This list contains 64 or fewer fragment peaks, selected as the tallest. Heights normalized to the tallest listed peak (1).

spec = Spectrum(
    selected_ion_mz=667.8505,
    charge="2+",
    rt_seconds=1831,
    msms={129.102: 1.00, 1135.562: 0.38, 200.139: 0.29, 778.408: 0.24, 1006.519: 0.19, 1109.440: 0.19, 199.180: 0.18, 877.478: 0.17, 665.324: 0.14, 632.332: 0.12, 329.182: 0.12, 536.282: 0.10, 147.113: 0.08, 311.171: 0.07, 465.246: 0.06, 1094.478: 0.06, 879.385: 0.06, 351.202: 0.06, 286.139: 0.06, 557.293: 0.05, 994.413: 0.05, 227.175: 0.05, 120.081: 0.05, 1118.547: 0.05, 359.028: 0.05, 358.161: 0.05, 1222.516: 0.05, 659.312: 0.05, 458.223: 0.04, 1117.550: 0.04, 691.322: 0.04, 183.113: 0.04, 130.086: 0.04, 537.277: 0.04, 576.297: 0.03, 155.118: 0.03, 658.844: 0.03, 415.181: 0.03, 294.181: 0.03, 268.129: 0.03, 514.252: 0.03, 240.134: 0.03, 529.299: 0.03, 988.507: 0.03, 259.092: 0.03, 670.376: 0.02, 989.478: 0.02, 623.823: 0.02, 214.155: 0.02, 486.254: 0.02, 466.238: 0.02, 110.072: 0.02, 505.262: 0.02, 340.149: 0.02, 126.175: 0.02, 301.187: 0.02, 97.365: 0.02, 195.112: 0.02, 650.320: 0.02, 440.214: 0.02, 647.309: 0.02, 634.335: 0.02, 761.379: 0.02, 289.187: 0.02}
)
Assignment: AKEEVLEANGFK
Confidence: very strong, 99%
Modifications: none; Formula: C59H95N15O20; Calculated monoisotopic mass: 1333.6878 Da; Mass error: -1.0 ppm; Share of listed intensity explained: 74%; Cleavages seen: 11 of 11; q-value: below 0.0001; Neutral mass: 1333.686 Da; Residues whose order the peaks leave open: none
Assigned peaks: {"120.081": "imm. F", "129.102": "y1-H2O", "130.086": "y1-NH3", "147.113": "y1", "183.113": "b2-NH3", "200.139": "b2", "259.092": "int EE", "294.181": "y2", "301.187": "a3", "311.171": "b3-H2O", "329.182": "b3", "340.149": "int EEV-H2O", "351.202": "y3", "358.161": "int EEV", "440.214": "b4-H2O", "458.223": "b4", "465.246": "y4", "486.254": "int KEEV", "529.299": "a5", "536.282": "y5", "557.293": "b5", "623.823": "y11-NH3++", "632.332": "y11++", "647.309": "y6-H2O", "658.844": "p-H2O++", "665.324": "y6", "670.376": "b6", "761.379": "y7-NH3", "778.408": "y7", "877.478": "y8", "988.507": "y9-H2O", "1006.519": "y9", "1117.550": "y10-H2O", "1118.547": "y10-H2O M+1", "1135.562": "y10"}
Likely co-fragmented peptide: ILDDGMDATDAAK, charge 2, m/z 668.31; its peaks: b2 227.175, y3 289.187, y5 505.262, b5 514.252, y6 576.297, y7 691.322, y9 879.385, y10 994.413, y11 1109.440

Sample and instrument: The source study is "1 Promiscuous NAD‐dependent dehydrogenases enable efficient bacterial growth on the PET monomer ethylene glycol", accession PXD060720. Species of origin: Paracoccus denitrificans SD1. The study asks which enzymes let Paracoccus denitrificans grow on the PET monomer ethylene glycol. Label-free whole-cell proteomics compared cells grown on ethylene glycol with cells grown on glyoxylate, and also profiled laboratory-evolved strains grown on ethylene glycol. Experimental condition: material: cells. Protein cleavage by trypsin. Data were collected with HCD fragmentation on Orbitrap Exploris 480.